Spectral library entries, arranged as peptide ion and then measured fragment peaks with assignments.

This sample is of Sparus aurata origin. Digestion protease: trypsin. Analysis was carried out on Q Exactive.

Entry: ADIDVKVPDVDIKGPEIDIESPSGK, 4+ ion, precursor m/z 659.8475
187.07 22 b2
200.14 12
201.12 33
204.13 13 y2
213.09 16
216.10 13
228.17 15
229.12 21
237.12 14
257.14 14
276.15 10
285.13 26
291.17 10 y3
370.21 9 y4-H2O
373.17 10
388.22 50 y4
390.20 23
398.72 17
415.18 16 b4
427.18 23 internal PDVD
442.26 23 internal DVKV
461.23 39
475.25 49 y5
514.25 13 b5
540.26 12 internal PDVDI
555.35 16
560.26 20
574.32 51
586.28 13 y6-H2O
586.33 14
604.29 50 y6
609.29 22
617.28 22
640.33 13
678.85 10 y13²⁺
687.40 38
701.36 9
717.38 25 y7
731.32 100
735.39 12 y14²⁺
741.41 31 b7
753.41 18
758.44 52
798.41 12
824.43 11
829.47 23
832.40 33 y8
839.32 12
842.45 10 y16²⁺
844.41 31
907.92 10
913.43 10
943.52 20
948.48 46 y18²⁺
951.48 9
960.50 13 b18²⁺
998.01 9 y19²⁺
1044.57 16
1054.41 11
1131.60 18
1171.58 16 y11
1179.59 21
1228.60 36 y12
1356.69 11 y13
Assignment confidence: 99%